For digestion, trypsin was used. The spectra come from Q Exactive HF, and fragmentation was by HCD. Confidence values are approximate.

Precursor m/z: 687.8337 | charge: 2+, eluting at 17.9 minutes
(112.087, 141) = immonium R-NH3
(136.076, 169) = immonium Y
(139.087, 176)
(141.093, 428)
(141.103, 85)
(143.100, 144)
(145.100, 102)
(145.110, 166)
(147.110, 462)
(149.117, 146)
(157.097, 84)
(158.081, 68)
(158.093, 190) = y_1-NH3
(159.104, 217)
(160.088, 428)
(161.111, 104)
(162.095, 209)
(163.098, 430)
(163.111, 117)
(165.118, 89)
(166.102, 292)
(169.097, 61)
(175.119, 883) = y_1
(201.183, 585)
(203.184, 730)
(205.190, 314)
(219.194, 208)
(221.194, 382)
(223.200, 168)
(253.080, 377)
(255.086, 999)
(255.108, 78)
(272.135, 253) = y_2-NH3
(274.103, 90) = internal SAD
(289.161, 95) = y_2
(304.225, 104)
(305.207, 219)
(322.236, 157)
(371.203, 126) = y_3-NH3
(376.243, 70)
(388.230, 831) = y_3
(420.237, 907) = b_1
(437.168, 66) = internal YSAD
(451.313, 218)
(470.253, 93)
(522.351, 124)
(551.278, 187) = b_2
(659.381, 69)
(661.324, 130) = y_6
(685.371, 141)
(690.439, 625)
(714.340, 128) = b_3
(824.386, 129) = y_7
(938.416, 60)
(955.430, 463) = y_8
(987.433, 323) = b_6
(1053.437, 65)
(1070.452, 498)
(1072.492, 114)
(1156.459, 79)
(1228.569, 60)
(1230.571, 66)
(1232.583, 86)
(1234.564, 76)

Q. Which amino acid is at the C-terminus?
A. Arginine (R)

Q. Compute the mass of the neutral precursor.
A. Subtract 1.00728 from the m/z and multiply the result by 2: 1373.653 Da.

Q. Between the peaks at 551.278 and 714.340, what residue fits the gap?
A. The peaks are 163.062 apart, matching tyrosine (Y) with residue mass 163.063.

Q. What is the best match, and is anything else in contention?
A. [+304.2054]-DMYSADVNR, 0.99

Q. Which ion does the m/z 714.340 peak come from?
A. What appears at m/z 714.340 is b_3, namely the first 3 residues (DMY), charge 1+.

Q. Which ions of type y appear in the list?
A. y1, y2, y3, y6, y7 and y8.

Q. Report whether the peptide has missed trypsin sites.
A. Zero.